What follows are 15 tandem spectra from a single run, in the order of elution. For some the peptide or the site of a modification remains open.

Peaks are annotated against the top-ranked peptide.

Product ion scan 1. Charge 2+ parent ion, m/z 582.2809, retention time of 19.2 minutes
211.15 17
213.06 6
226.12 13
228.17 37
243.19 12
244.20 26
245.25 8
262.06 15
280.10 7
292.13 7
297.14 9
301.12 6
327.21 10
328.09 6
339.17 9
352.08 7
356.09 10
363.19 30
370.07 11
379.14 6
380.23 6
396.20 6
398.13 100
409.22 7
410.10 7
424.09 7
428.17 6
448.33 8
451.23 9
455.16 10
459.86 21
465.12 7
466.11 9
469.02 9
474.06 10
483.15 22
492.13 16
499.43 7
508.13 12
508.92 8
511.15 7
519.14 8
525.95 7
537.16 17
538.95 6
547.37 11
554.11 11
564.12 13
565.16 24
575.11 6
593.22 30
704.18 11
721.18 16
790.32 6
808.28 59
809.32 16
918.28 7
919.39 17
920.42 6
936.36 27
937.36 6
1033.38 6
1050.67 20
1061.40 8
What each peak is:
mz,ion
262.06,y2 +DK
363.19,y3 +T
492.13,y4 +E
593.22,y5 +T
297.14,y5^2+
721.18,y6 +Q
808.28,y7 +S
936.36,y8 +Q
228.17,b2 +LN
356.09,b3 +Q
575.11,y5-18
790.32,y7-18
918.28,y8-18
919.39,y8-17
1033.38,y9-17
211.15,b2-17
339.17,b3-17
554.11,b5-17
809.32,y7 M+1
920.42,y8-17 M+1
937.36,y8 M+1
Shortlist: {"LNQSQTETDK": "99%"}
Elemental formula: C46H78N14O21; Theoretical neutral mass: 1162.5466 Da; Precursor mass error: +0.6 ppm

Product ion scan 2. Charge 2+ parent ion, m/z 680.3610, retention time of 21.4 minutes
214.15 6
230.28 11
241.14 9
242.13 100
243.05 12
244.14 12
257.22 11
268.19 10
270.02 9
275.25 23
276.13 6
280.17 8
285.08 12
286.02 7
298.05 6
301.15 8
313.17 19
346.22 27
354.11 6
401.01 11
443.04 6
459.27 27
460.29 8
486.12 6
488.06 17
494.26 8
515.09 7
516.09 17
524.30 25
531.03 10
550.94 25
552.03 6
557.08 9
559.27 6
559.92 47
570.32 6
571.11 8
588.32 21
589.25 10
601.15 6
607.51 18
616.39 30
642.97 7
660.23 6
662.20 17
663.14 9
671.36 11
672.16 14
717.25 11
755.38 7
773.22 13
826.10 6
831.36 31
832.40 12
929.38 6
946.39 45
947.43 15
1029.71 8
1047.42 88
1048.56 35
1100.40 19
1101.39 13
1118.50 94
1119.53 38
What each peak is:
mz,ion
275.25,y2 +KK
346.22,y3 +A
459.27,y4 +L
588.32,y5 +E
717.25,y6 +E
831.36,y7 +N
946.39,y8 +D
1047.42,y9 +T
524.30,y9^2+
1118.50,y10 +A
559.92,y10^2+
616.39,y11^2+ +I
242.13,b3 +GAI
313.17,b4 +A
257.22,y2-18
570.32,y5-18
929.38,y8-17
642.97,y12-18^2+
755.38,b8-17
214.15,a3
285.08,a4
607.51,y11-18^2+ or b12^2+
671.36,precursor-18^2+
460.29,y4 M+1
589.25,y5 M+1
832.40,y7 M+1
947.43,y8 M+1
1048.56,y9 M+1
1119.53,y10 M+1
Shortlist: {"GAIATDNEELAKK": "99%"}
Elemental formula: C57H98N16O22; Theoretical neutral mass: 1358.7042 Da; Precursor mass error: +2.4 ppm

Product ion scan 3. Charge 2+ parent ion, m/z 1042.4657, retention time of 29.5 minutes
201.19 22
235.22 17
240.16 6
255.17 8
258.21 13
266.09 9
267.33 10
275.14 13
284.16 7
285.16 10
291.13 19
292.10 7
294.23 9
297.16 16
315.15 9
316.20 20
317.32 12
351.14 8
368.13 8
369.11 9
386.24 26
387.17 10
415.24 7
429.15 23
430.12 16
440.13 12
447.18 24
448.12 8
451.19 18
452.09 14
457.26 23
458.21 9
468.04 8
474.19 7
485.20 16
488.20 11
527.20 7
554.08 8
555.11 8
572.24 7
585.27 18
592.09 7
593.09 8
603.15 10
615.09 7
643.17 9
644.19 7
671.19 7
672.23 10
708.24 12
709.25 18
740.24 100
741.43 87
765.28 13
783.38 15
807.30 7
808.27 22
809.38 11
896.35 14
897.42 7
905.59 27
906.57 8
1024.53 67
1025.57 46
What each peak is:
mz,ion
284.16,y2 +QH
447.18,y3 +Y
740.24,y6 +PPV
201.19,b2 +AE
258.21,b3 +G
386.24,b4 +Q
485.20,b5 +V
572.24,b6 +S
671.19,b7 +V
266.09,y2-18
429.15,y3-18
240.16,b3-18
368.13,b4-18
369.11,b4-17
468.04,b5-17
554.08,b6-18
783.38,b8-17
457.26,a5
448.12,y3 M+1
Shortlist: {"AEGQVSVEGDDQEPPVYQH": "99%"}
Elemental formula: C88H130N24O35; Theoretical neutral mass: 2082.9130 Da; Precursor mass error: +1.8 ppm

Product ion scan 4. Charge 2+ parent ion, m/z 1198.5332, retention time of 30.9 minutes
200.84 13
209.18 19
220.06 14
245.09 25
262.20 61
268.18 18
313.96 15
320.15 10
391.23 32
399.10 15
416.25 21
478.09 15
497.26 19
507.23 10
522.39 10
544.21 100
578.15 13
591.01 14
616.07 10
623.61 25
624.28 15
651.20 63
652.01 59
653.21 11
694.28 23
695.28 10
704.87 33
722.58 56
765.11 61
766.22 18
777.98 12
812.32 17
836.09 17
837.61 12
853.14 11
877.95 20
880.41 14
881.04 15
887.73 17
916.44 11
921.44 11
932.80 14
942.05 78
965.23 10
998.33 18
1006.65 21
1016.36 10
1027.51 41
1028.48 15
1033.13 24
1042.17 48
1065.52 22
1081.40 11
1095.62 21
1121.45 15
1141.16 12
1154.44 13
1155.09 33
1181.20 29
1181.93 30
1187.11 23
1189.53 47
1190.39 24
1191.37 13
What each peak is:
mz,ion
262.20,y2 +SR
391.23,y3 +E
765.11,y7
880.41,y8 +D
1027.51,y9 +F
837.61,y14^2+
651.20,b6
722.58,b7 +A
245.09,y2-17
694.28,a7
766.22,y7 M+1
1028.48,y9 M+1
Shortlist: {"VTIAEHANEC[+57.0215]NEFDSSSIESR at M+1": "90%"}
Elemental formula: C97H151N29O40S; Theoretical neutral mass: 2394.0394 Da

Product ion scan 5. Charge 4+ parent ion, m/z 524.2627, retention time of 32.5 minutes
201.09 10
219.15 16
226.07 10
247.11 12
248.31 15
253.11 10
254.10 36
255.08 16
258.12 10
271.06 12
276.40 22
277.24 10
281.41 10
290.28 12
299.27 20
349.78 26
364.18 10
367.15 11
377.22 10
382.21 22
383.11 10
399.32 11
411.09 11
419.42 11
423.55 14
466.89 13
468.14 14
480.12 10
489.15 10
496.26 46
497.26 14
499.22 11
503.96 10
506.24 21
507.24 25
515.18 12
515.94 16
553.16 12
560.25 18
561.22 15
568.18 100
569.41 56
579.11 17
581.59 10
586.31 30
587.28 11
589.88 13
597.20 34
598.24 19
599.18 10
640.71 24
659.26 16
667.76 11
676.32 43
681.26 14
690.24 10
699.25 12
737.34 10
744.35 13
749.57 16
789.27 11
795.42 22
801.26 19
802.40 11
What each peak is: nothing assigned
Shortlist: not identified

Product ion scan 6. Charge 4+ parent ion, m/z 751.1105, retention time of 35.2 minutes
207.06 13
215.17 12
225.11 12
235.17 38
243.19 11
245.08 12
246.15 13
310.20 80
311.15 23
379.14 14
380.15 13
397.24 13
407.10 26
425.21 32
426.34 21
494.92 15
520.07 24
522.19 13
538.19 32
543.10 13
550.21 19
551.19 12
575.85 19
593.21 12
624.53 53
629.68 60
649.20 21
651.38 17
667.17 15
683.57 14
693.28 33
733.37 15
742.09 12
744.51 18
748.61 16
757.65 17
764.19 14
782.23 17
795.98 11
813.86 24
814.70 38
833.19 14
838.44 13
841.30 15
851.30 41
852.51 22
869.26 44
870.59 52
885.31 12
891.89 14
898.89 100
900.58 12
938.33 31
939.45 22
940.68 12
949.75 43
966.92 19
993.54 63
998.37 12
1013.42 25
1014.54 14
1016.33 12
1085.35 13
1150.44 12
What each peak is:
mz,ion
310.20,y2 +YK
425.21,y3 +D
593.21,y5 +PA
1013.42,y8 +YTR
1150.44,y9 +H
575.85,y9^2+
624.53,y10^2+ +P
813.86,y13^2+ +LEH
870.59,y14^2+ +L
898.89,y15^2+ +G
949.75,y16^2+ +T
538.19,b5
667.17,b6 +E
782.23,b7 +D
869.26,b8 +S
1016.33,b9 +F
744.51,b14^2+
649.20,b6-18
851.30,b8-18
998.37,b9-18
1085.35,b10-18
407.10,b4-18 or y3-18
1014.54,y8 M+1
Shortlist: {"EASHIEDSFSTGLLEHPHYTRPADYK at M+1": "90%"}
Elemental formula: C133H194N36O44; Theoretical neutral mass: 2999.4050 Da

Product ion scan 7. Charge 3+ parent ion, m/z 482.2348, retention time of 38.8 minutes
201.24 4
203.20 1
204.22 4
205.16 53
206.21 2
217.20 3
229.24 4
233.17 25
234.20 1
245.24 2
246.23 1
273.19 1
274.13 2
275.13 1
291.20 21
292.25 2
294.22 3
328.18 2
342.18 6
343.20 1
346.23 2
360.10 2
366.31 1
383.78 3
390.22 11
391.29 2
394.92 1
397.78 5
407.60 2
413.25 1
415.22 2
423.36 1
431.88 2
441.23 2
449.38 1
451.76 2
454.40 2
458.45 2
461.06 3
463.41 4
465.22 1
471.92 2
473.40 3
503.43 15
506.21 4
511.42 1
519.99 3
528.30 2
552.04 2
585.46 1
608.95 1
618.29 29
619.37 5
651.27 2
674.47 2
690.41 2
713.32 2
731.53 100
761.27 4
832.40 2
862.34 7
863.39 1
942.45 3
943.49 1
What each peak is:
mz,ion
294.22,y2 +FK
204.22,y3^2+ +I
942.45,y8
552.04,y9^2+ +C[+57.0215]
674.47,y11^2+ +MN
229.24,b2 +PM
397.78,b7^2+
519.99,b9^2+ +ML
390.22,y3-17
201.24,a2
503.43,y4-17 or b4
391.29,y3-17 M+1
943.49,y8 M+1
Shortlist: {"PMNC[+57.0215]PGHMLIFK": "90%"}
Elemental formula: C64H101N17O15S3; Theoretical neutral mass: 1443.6825 Da; Precursor mass error: +0.0 ppm

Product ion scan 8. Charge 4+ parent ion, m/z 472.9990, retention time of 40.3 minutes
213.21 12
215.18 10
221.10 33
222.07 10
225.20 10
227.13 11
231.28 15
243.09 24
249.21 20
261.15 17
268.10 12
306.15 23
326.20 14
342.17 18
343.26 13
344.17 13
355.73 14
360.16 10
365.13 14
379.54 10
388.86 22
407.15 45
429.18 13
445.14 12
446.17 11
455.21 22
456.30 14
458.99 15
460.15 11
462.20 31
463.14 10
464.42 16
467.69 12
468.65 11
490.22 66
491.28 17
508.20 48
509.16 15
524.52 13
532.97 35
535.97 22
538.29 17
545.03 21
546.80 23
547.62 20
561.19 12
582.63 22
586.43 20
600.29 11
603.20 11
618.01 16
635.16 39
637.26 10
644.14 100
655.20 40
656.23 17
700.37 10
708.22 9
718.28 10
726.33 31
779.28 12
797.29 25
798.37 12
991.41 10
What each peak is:
mz,ion
306.15,y2 +MR
407.15,y3 +T
508.20,y4 +T
655.20,y5 +F
726.33,y6 +A
797.29,y7 +A
467.69,y8^2+ +H
991.41,y9 +G
586.43,y11^2+ +T[-18.0106]P
644.14,y12^2+ +D
490.22,b4
718.28,b6 +LD
546.80,b10^2+
618.01,b12^2+ +AA
637.26,y5-18
326.20,b3-17
700.37,b6-18 or y13^2+
491.28,b4 M+1
509.16,y4 M+1
656.23,y5 M+1
798.37,y7 M+1
Shortlist: {"KITFLDT[-18.0106]PGHAAFTTMR": "80%", "something else": "20%"}

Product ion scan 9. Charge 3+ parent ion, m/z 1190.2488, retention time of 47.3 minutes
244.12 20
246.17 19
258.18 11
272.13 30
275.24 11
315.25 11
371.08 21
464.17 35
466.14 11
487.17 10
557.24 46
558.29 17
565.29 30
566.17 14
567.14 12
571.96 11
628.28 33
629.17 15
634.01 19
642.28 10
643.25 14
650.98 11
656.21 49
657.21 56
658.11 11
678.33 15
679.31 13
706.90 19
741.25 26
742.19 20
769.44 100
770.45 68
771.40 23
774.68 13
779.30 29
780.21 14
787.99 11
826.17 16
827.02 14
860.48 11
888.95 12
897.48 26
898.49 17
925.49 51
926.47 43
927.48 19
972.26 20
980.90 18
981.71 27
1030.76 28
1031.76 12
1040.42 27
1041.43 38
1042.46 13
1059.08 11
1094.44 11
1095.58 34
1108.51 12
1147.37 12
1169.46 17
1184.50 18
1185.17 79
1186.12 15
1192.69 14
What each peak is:
mz,ion
246.17,y2 +VK
464.17,y4 +SM
565.29,y5 +T
678.33,y6 +L
779.30,y7 +T
272.13,b2 +RD
371.08,b3 +V
557.24,b4 +W
656.21,b5 +V
769.44,b6 +I
925.49,b8 +GV
1040.42,b9 +D
642.28,b11^2+ +KD
787.99,b13^2+ +QY
980.90,b17^2+
1094.44,b19^2+ +VE
244.12,a2
558.29,b4 M+1
566.17,y5 M+1
780.21,y7 M+1
Shortlist: {"RDVWVIGVDKDQYAEGQVEGTDDNVTLTSMVK at M+1": "55%", "RDVWVIGVDKDQ[+0.9840]YAEGQVEGTDDNVTLTSMVK": "15%", "RDVWVIGVDKDQYAEGQVEGTDDN[+0.9840]VTLTSMVK": "10%", "something else": "20%"}

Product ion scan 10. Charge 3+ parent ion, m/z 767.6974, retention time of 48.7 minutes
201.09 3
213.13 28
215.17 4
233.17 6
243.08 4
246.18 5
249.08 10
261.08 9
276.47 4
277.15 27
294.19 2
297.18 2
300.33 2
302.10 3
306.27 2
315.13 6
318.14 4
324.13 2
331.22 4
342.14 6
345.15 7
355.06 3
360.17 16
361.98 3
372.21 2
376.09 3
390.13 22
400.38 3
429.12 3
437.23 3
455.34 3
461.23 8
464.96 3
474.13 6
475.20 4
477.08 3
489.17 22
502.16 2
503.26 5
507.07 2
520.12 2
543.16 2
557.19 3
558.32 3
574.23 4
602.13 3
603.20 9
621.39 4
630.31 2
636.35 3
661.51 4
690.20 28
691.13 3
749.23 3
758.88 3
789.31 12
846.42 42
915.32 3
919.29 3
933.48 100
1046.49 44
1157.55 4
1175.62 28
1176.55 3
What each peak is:
mz,ion
355.06,y3 +HAK
261.08,b2 +YP
318.14,b3 +G
201.09,y2-17
243.08,b2-18
Shortlist: {"YPGFMFWLGADSEHGLHHAK at M+1": "55%", "something else": "45%"}

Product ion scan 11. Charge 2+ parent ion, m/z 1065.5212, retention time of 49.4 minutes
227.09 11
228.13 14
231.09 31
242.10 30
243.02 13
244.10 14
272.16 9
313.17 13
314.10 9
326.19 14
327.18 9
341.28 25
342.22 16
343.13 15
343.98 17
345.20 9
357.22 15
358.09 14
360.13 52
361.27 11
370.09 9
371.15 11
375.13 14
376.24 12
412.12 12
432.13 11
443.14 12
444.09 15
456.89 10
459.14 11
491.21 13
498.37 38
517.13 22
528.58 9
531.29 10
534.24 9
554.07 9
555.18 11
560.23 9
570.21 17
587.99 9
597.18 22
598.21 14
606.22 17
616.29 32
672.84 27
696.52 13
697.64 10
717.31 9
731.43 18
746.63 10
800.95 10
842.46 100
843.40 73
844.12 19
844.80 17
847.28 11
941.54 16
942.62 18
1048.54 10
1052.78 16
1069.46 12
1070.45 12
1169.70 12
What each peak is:
mz,ion
345.20,y3 +VVK
616.29,y6 +VGD
842.46,y8 +PE
941.54,y9 +V
1069.46,y10 +Q
231.09,b2 +TE
360.13,b3 +E
491.21,b4 +M
606.22,b5 +N[+0.9840]
847.28,b7 +QI
228.13,y2-18
717.31,b6-17
361.27,b3 M+1
Shortlist: {"TEEMN[+0.9840]QIDVQVPEVGDVVK": "95%"}
Elemental formula: C90H148N22O35S; Theoretical neutral mass: 2129.0198 Da; Precursor mass error: +3.8 ppm

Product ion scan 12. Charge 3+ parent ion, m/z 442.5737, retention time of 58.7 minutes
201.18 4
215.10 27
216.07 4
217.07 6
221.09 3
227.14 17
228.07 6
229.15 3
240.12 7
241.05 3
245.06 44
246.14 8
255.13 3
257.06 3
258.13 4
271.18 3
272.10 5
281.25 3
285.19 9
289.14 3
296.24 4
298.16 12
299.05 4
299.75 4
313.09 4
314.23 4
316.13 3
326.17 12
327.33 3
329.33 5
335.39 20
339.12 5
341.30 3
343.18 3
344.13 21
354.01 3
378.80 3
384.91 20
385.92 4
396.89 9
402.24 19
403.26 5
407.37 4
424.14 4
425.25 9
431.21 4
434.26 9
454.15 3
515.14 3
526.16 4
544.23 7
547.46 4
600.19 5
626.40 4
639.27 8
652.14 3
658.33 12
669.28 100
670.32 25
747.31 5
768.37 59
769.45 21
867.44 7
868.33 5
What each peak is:
mz,ion
289.14,y2 +NR
402.24,y3 +L
515.14,y4 +I
669.28,y6 +AT[-18.0106]
335.39,y6^2+
768.37,y7 +V
384.91,y7^2+
867.44,y8 +V
434.26,y8^2+
215.10,b2 +DV
344.13,b3 +E
425.25,y8-18^2+
316.13,a3
326.17,b3-18 or y6-18^2+
403.26,y3 M+1
670.32,y6 M+1
769.45,y7 M+1
Shortlist: {"DVEDVVAT[-18.0106]ILNR": "90%"}
Elemental formula: C57H96N16O20; Theoretical neutral mass: 1324.6987 Da; Precursor mass error: +0.4 ppm

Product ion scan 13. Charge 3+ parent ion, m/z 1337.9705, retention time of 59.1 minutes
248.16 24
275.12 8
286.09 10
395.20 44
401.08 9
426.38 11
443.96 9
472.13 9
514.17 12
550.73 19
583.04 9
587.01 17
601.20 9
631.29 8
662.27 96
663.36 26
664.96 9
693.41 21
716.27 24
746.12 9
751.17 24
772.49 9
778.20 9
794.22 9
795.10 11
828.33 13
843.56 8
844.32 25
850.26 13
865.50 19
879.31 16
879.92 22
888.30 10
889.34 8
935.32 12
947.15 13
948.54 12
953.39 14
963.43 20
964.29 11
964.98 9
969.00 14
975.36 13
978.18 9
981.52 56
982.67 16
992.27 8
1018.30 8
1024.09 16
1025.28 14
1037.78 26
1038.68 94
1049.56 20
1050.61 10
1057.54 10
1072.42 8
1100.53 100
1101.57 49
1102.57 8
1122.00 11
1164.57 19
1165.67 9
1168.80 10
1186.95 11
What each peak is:
mz,ion
248.16,y2 +TK
395.20,y3 +F
662.27,y6 +PAV
948.54,y9 +GND
1049.56,y10 +T
1164.57,y11 +D
969.00,y18^2+
963.43,b8
1100.53,b9 +H
550.73,b9^2+
664.96,b11^2+ +PM
693.41,b12^2+ +G
981.52,b17^2+
1122.00,b20^2+ +LPA
663.36,y6 M+1
964.29,b8 M+1
1050.61,y10 M+1
1101.57,b9 M+1
1165.67,y11 M+1
Shortlist: {"RMQGYDVLHPMGWDAFGLPAEQYALDTGNDPAVFTK at M+1": "99%"}
Elemental formula: C181H264N46O54S2; Theoretical neutral mass: 4009.8767 Da

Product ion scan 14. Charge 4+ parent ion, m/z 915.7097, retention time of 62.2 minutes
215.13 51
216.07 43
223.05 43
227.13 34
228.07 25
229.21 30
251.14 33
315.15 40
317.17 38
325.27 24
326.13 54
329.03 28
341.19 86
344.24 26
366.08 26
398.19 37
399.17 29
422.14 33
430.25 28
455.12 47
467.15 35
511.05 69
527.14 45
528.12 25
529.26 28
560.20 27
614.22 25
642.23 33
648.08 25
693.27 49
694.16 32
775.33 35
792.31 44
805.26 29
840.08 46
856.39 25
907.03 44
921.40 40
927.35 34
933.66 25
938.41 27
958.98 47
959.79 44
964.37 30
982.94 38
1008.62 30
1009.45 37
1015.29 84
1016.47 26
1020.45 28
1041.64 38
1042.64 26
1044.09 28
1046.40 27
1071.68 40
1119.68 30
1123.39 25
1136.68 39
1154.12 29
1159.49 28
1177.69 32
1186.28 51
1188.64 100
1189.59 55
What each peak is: nothing assigned
Shortlist: no confident match

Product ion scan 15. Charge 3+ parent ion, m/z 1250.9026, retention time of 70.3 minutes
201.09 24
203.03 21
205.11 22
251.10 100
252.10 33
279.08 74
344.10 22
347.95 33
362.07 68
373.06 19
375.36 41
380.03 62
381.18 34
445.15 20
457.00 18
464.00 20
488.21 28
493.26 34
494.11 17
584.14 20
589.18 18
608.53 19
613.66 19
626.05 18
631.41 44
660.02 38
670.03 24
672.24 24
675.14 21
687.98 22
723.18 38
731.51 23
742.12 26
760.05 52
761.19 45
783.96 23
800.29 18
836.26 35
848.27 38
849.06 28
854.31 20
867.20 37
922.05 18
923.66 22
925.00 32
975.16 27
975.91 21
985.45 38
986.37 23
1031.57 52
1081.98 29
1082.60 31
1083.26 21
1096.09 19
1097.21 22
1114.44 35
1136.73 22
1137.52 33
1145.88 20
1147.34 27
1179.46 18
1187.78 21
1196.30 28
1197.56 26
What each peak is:
mz,ion
375.36,y3 +AER
488.21,y4 +I
848.27,y7 +SSW
985.45,y8 +H
1114.44,y9 +E
631.41,y10^2+ +F
731.51,y12^2+ +SI
760.05,y13^2+ +G
975.16,y17^2+
1031.57,y18^2+ +L
1081.98,y19^2+ +T
1145.88,y20^2+ +Q
279.08,b2 +MF
380.03,b3 +T
626.05,b5 +MD
854.31,b7 +DL
723.18,b6-18
1179.46,b21-18^2+
251.10,a2
493.26,y8^2+ or b4-18
687.98,y11^2+ or y18^3+
836.26,b7-18 or y22^3+
986.37,y8 M+1
Shortlist: {"MFTMDDLNQM[+15.9949]DTQTLTDTLGSIFEHSSWIAER at M+1": "95%"}
Elemental formula: C160H245N41O57S3; Theoretical neutral mass: 3748.6695 Da

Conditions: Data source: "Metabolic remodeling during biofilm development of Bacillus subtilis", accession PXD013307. The sample originates from Bacillus subtilis subsp. subtilis NCIB 3610 = ATCC 6051 = DSM 10. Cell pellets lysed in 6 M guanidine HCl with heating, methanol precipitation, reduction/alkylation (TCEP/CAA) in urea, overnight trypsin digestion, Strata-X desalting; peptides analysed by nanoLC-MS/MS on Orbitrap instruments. Enzymatic digestion was performed using trypsin. The technique used to fragment the peptides was HCD. Low-resolution MS/MS; allow 0.5 m/z on fragment masses.